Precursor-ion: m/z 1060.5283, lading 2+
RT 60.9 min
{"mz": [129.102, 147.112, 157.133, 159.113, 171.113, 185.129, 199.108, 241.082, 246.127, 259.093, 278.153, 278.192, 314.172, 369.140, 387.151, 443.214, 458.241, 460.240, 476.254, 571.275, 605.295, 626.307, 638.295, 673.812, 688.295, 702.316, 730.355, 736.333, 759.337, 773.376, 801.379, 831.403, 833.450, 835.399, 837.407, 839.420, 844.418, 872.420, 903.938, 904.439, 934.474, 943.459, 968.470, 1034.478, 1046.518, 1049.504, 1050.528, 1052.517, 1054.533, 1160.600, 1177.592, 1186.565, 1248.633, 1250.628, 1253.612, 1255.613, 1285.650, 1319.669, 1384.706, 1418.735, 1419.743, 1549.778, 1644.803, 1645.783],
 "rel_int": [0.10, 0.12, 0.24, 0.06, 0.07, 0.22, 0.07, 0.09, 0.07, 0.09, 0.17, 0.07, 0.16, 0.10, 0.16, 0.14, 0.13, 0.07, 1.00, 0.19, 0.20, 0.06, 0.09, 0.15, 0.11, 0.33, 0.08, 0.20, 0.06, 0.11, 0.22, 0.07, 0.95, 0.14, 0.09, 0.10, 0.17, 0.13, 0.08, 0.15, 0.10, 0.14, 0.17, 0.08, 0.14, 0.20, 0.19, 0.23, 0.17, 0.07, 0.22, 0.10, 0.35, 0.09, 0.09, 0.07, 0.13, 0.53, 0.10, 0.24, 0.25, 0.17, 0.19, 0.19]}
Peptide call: AIEEQMVAAKDVVMEPTMK
Estimated confidence: 0.99
Alternative assignments: none found
Calculated monoisotopic mass: 2119.0363 Da
Mass error: +2.7 ppm
Taxon: Homo sapiens
Neutral mass: 2119.042 Da
Peak annotations: 476.254 (y4), 1319.669 (y12), 1248.633 (y11), 702.316 (b6), 1419.743 (y13 13C), 1418.735 (y13), 157.133 (a2), 801.379 (b7), 1177.592 (y10), 185.129 (b2), 605.295 (y5), 736.333 (y6), 1049.504 (y9), 1644.803 (b15), 571.275 (b5), 844.418 (a8), 1549.778 (y14), 968.470 (y17(2+)), 1054.533 (b10-17), 278.153 (y2), 387.151 (EEQ internal), 314.172 (b3), 904.439 (y16(2+) 13C), 835.399 (y7), 443.214 (b4), 943.459 (b9), 1285.650 (b12), 458.241 (y4-18), 872.420 (b8), 147.112 (y1), 129.102 (y1-18), 1384.706 (b13), 369.140 (EEQ-18 internal), 1186.565 (b11), 839.420 (y15(2+)), 934.474 (y8), 241.082 (EE-18 internal), 259.093 (EE internal), 903.938 (y16(2+)), 199.108 (PT internal), 171.113 (VA internal)

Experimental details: The sample was obtained from Homo sapiens. Sample details: extract: whole proteome; method: triplex SILAC (light/medium/heavy), basic reversed-phase fractionation, Q Exactive; silac mix: light lenalidomide 1 uM, medium lenalidomide 10 uM, heavy DMSO; fraction: 04. The sample was digested using trypsin. The method of fragmentation was HCD.